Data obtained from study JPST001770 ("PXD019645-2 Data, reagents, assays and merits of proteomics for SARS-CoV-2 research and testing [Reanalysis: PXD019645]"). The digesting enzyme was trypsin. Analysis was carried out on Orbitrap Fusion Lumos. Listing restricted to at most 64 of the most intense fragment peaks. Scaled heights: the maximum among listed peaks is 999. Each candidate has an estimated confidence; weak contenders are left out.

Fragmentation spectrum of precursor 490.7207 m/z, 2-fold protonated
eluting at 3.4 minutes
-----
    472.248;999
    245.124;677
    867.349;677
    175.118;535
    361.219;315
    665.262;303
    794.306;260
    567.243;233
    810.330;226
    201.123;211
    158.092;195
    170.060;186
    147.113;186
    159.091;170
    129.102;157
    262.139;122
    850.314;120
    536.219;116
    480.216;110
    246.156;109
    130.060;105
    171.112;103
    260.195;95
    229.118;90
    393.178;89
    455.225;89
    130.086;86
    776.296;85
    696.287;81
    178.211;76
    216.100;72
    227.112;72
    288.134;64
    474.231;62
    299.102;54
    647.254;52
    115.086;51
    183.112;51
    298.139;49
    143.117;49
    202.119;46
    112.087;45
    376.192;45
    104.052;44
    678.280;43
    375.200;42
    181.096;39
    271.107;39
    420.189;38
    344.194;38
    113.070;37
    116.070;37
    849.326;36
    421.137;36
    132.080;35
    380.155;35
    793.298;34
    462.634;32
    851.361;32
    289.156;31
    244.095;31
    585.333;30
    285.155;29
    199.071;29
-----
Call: LGNESSMDK, 99%
Modified residues: none | Formula: C38H65N11O17S | Calculated monoisotopic mass: 979.4281 Da | Mass error: -1.2 ppm | Share of listed intensity explained: 29% | Backbone bonds with an ion: 8 of 8 | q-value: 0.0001 | Order not shown by the fragments: none
Interpreted peaks: imm(M) = 104.052; y1-H2O = 129.102; y1-NH3 = 130.086; a2 = 143.117; y1 = 147.113; b2 = 171.112; y2 = 262.139; b3 = 285.155; y3 = 393.178; int(SSMD) = 421.137; y4 = 480.216; y5 = 567.243; y6-H2O = 678.280; y6 = 696.287; y7-NH3 = 793.298; y7 = 810.330; y8-NH3 = 850.314; y8 = 867.349
Further peaks fit a co-eluting peptide: WEEC[+57.0215]SNR (2+, m/z 490.70): y1 = 175.118; y3 = 376.192; y4 = 536.219; y5 = 665.262; y6 = 794.306